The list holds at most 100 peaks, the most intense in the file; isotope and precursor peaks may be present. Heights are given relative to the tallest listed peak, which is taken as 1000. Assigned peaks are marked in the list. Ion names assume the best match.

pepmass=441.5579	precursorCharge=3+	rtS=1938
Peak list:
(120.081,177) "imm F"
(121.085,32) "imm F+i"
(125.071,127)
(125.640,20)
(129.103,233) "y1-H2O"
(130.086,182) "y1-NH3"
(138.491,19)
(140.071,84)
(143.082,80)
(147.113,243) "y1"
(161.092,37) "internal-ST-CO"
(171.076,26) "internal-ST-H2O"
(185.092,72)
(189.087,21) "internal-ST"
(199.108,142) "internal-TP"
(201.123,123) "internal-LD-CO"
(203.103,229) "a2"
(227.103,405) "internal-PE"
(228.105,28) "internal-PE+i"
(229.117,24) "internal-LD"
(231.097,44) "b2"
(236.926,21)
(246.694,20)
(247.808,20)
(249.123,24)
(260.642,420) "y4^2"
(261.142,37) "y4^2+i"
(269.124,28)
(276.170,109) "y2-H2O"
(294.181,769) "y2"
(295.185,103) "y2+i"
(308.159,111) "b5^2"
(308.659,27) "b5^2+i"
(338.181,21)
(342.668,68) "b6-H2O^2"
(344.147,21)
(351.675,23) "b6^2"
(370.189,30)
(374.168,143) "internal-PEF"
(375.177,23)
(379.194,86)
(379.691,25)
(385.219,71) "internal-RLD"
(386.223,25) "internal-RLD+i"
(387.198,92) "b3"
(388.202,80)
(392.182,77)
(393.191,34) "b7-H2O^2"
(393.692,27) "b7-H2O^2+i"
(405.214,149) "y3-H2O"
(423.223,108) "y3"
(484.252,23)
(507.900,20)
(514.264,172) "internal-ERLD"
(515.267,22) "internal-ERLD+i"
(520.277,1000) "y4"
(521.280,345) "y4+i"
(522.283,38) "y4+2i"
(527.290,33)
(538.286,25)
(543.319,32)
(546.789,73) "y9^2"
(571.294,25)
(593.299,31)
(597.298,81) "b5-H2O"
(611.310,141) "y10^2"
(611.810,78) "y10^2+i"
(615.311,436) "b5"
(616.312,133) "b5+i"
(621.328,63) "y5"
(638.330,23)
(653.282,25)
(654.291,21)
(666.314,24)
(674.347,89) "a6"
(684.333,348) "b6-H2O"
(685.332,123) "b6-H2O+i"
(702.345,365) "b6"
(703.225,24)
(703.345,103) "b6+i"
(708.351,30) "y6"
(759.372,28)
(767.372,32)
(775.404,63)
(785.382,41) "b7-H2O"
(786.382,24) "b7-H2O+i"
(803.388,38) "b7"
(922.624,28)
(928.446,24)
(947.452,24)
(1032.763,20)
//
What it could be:
1. TERLDSTPEFK	secure
Molecular formula: C57H91N15O21
Theoretical neutral mass: 1321.6514 Da
Matched intensity: 85%
Cleavages seen: 9 of 10
Protein: Peptidylprolyl isomerase CBF2 (cbf2, A0A1Q2RQU5)
Location: 97-107
Protein's organism: Helicobacter pylori
Observed mass: 1321.652 Da

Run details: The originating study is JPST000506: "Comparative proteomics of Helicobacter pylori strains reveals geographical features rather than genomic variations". Experimental condition: organism: Helicobacter pylori. The sample was digested using trypsin.